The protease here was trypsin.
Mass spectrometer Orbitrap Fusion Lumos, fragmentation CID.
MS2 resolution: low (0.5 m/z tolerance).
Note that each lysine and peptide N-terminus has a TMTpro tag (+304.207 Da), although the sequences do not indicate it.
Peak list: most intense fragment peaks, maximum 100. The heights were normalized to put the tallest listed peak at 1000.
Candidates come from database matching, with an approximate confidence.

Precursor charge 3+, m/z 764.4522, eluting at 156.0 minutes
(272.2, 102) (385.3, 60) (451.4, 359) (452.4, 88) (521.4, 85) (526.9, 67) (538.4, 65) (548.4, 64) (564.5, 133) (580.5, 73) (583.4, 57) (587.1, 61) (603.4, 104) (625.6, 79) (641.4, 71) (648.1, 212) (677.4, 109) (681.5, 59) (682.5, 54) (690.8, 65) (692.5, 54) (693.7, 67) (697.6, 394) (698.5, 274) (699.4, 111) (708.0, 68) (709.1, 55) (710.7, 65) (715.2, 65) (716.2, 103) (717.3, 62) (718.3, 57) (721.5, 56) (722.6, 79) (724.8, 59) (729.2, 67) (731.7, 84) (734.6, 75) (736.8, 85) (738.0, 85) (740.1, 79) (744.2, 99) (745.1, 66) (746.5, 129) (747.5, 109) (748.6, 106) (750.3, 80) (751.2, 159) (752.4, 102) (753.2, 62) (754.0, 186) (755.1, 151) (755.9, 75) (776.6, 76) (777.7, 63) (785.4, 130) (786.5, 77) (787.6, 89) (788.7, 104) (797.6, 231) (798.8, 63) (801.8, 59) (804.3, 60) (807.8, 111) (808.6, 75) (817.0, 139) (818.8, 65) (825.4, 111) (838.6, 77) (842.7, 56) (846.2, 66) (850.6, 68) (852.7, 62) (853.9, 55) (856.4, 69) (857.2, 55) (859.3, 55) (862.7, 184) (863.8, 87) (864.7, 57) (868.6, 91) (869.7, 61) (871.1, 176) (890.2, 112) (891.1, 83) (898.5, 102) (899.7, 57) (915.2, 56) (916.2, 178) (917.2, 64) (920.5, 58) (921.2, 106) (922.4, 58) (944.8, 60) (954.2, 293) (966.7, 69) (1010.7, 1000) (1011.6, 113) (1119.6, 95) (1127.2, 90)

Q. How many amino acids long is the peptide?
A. A total of 18 residues.

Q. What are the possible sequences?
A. GHVLLDLLEVLSGQQLPR (99%)

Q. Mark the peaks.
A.
1010.7  b16^2
697.6  b10^2
954.2  b15^2
797.6  b12^2
648.1  b9^2
754.0  b11^2
817.0  b13-H2O^2
785.4  y7
890.2  b14^2
677.4  y12^2
788.7  b12-H2O^2
898.5  y8
272.2  y2
786.5  y7 M+1
734.6  y13^2
641.4  y5
385.3  y3
899.7  y8 M+1

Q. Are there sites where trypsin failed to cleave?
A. None present.

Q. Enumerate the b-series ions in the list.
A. b9, b10, b11, b12, b14, b15 and b16.